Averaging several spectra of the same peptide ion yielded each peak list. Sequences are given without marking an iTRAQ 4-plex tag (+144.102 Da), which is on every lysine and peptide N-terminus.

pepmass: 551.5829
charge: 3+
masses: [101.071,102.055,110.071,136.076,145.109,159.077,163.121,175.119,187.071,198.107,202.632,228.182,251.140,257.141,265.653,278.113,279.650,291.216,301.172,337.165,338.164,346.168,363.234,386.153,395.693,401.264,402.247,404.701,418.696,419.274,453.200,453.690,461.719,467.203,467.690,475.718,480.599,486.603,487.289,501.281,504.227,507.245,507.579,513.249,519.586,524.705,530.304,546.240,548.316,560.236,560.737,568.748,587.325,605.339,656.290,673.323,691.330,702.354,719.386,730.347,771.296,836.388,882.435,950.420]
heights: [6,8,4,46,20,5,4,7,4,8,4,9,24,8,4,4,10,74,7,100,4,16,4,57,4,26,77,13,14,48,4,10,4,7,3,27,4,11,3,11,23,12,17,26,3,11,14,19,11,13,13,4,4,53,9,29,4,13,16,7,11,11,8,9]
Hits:
- RMS[+79.9663]GDYNGEQK: 99%
Elemental formula: C59[13C]6H106N19[15N]2O25PS; Theoretical neutral mass: 1651.7269 Da; From protein: Inactive phospholipase C-like protein 1 (Plcl1, Q3USB7); Residues: 568-578
What each peak is: 101.07 is Imm-Q; 102.06 is Imm-E; 136.08 is Imm-Y; 145.11 is cleaved tag; 159.08 is int. GE-CO; 187.07 is int. GE; 251.14 is b_3-H3PO4++; 265.65 is y_3-H2O++; 278.11 is int. YN; 279.65 is b_4-H3PO4++; 291.22 is y_1; 337.17 is b_5-H3PO4++; 386.15 is b_5++; 401.26 is y_2-H2O; 402.25 is y_2-NH3; 418.70 is b_6-H3PO4++; 419.27 is y_2; 467.69 is b_6++; 475.72 is b_7-H3PO4++; 501.28 is b_3-H3PO4; 504.23 is b_8-H3PO4++; 524.71 is b_7++; 530.30 is y_3-H2O; 548.32 is y_3; 568.75 is b_9-H3PO4++; 587.33 is y_4-H2O; 605.34 is y_4; 673.32 is b_5-H3PO4; 702.35 is y_5-NH3; 719.39 is y_5; 771.30 is b_5; 836.39 is b_6-H3PO4; 882.44 is y_6; 950.42 is b_7-H3PO4

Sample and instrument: Organism(s): Mus musculus. The spectra were recorded with HCD fragmentation.